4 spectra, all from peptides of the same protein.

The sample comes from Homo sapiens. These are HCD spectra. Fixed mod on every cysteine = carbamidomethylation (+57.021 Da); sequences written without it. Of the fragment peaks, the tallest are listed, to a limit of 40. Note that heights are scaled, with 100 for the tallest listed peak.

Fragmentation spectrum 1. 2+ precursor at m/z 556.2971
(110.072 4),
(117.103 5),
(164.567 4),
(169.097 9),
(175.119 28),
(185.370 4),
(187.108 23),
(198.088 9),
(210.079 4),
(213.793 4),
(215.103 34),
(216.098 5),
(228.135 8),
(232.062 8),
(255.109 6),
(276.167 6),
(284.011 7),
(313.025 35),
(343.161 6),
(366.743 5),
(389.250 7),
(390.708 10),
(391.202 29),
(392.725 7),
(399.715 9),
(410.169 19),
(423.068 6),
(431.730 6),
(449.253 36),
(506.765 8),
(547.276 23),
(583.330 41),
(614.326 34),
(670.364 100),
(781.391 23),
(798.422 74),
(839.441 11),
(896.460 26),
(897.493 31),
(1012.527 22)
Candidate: VDVQSGHITR
How sure: confident, 99%
Peak labels: 670.364 -> y6, 798.422 -> y7, 583.330 -> y5, 449.253 -> y8^2+, 215.103 -> b2, 897.493 -> y8, 391.202 -> y7-17^2+, 175.119 -> y1, 781.391 -> y7-17, 187.108 -> a2, 1012.527 -> y9, 390.708 -> y7-18^2+, 399.715 -> y7^2+, 198.088 -> internal-QS-18, 506.765 -> y9^2+, 228.135 -> internal-VQ, 389.250 -> y3, 276.167 -> y2, 343.161 -> internal-DVQ, 216.098 -> internal-QS, 110.072 -> imm(H)

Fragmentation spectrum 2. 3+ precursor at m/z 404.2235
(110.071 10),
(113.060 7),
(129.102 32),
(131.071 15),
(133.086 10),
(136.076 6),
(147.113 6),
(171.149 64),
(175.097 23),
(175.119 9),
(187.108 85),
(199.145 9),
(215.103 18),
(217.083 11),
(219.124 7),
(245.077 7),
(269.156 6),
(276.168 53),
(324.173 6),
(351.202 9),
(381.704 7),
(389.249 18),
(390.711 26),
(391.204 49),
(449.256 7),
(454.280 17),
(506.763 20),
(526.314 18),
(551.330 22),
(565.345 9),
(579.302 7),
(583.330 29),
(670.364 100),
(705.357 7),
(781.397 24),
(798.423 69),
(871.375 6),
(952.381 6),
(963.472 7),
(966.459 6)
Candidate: VVDVQSGHITR
How sure: confident, 99%
Peak labels: 670.364 -> y6, 187.108 -> internal-VD-28, 798.423 -> y7, 171.149 -> a2, 276.168 -> y2, 391.204 -> y7-17^2+, 583.330 -> y5, 390.711 -> y7-18^2+, 781.397 -> y7-17, 506.763 -> y9^2+, 215.103 -> internal-VD, 389.249 -> y3, 526.314 -> y4, 110.071 -> imm(H), 199.145 -> b2, 175.119 -> y1, 449.256 -> y8^2+

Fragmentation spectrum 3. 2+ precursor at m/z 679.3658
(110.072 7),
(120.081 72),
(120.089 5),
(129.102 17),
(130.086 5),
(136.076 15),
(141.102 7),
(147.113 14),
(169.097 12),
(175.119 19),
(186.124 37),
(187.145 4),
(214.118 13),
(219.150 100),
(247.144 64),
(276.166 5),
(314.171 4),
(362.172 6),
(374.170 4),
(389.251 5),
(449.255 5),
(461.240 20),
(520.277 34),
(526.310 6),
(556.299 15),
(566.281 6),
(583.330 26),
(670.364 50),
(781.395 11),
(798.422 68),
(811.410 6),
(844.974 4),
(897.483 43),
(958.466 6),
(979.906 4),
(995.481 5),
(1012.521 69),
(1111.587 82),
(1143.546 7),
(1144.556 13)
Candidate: FVVDVQSGHITR
How sure: confident, 99%
Peak labels: 219.150 -> a2, 1111.587 -> y10, 120.081 -> imm(F), 1012.521 -> y9, 798.422 -> y7, 247.144 -> b2, 670.364 -> y6, 897.483 -> y8, 583.330 -> y5, 461.240 -> b4, 175.119 -> y1, 556.299 -> y10^2+, 781.395 -> y7-17, 110.072 -> imm(H), 526.310 -> y4, 276.166 -> y2, 389.251 -> y3, 314.171 -> internal-VVD

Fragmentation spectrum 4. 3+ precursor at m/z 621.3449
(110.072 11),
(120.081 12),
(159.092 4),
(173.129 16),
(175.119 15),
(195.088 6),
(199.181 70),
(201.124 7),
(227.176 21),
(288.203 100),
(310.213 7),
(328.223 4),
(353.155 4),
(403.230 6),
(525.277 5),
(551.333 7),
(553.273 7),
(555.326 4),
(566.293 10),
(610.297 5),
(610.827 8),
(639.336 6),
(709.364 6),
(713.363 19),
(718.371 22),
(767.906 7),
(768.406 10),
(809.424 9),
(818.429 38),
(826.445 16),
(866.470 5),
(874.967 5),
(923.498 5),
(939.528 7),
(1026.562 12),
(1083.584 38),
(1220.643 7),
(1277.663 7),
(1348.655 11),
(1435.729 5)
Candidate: IITVGTGHGSLLFYDIR
How sure: confident, 99%
Peak labels: 288.203 -> y2, 199.181 -> a2, 818.429 -> y15^2+, 1083.584 -> y9, 718.371 -> y13^2+, 227.176 -> b2, 713.363 -> y5, 826.445 -> y6, 173.129 -> internal-TV-28, 175.119 -> y1, 1026.562 -> y8, 120.081 -> imm(F), 110.072 -> imm(H), 566.293 -> y4, 768.406 -> y14^2+ isotope, 809.424 -> y6-17, 610.827 -> y10^2+, 201.124 -> internal-TV, 767.906 -> y14^2+, 939.528 -> y7, 310.213 -> b3-18, 1220.643 -> y10, 1277.663 -> y11, 709.364 -> y13-18^2+, 639.336 -> y11^2+, 195.088 -> internal-GH, 403.230 -> y3, 1435.729 -> y13, 923.498 -> b10, 874.967 -> y16^2+, 328.223 -> b3, 353.155 -> internal-GTGH

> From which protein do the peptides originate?
DDB1- and CUL4-associated factor 12-like protein 2 (DCAF12L2, Q5VW00).

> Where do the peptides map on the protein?
FVVDVQSGHITR (121-132), VVDVQSGHITR (122-132), VDVQSGHITR (123-132), IITVGTGHGSLLFYDIR (362-378).

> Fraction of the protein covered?
6% coverage, from 29 of 463 residues.